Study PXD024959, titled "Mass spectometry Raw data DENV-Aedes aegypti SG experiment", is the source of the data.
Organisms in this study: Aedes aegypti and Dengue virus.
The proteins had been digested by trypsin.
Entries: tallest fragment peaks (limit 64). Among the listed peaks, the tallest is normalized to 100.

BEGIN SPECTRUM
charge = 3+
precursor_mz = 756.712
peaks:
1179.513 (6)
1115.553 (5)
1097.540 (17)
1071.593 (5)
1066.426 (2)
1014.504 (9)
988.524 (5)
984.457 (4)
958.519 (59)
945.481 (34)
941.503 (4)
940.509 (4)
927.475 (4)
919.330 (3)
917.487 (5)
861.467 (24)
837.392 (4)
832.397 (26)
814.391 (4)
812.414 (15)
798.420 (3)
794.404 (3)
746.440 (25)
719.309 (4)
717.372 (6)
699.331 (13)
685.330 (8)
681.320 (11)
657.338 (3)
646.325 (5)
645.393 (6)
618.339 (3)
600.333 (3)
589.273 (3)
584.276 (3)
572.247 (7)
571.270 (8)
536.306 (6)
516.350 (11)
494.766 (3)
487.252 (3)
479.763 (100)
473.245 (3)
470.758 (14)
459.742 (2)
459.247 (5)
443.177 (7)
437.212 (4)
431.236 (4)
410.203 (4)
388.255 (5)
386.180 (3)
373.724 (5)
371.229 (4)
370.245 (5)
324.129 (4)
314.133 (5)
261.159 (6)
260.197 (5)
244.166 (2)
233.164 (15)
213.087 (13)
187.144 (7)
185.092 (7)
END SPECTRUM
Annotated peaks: y2 +IK at 260.197 | y3 +Q at 388.255 | y4 +K at 516.350 | y5 +E at 645.393 | y6 +T at 746.440 | y6++ at 373.724 | y7 +D at 861.467 | y7++ at 431.236 | y8 +P at 958.519 | y8++ at 479.763 | y9++ +L at 536.306 | b2 +LF at 261.159 | b6 at 717.372 | b7 +D at 832.397 | b8 +I at 945.481 | b8++ at 473.245 | y3-H2O at 370.245 | y3-NH3 at 371.229 | y8-H2O at 940.509 | y8-H2O++ at 470.758 | b7-H2O at 814.391 | b8-H2O at 927.475 | b10-H2O at 1179.513 | a2 at 233.164 | a8 at 917.487 | int. PD-CO at 185.092 | int. PD at 213.087 | int. PDT at 314.133 | int. HAD at 324.129 | int. TFH at 386.180 | int. HADI at 437.212 | int. PDTE at 443.177 | int. TEKQ at 487.252 | int. PDTEK at 571.270 | int. PDTEKQ at 699.331
Top candidate: LFTFHADIC[Trioxidation]TLPDTEKQIK - 0.85; or anything else - 0.15
Mods: trioxidation on C9; Calculated monoisotopic mass: 2267.1144 Da; Backbone bonds with an ion: 12 of 18; Protein: Albumin (ALB, P02769); Residues: 529-547; Species: Bos taurus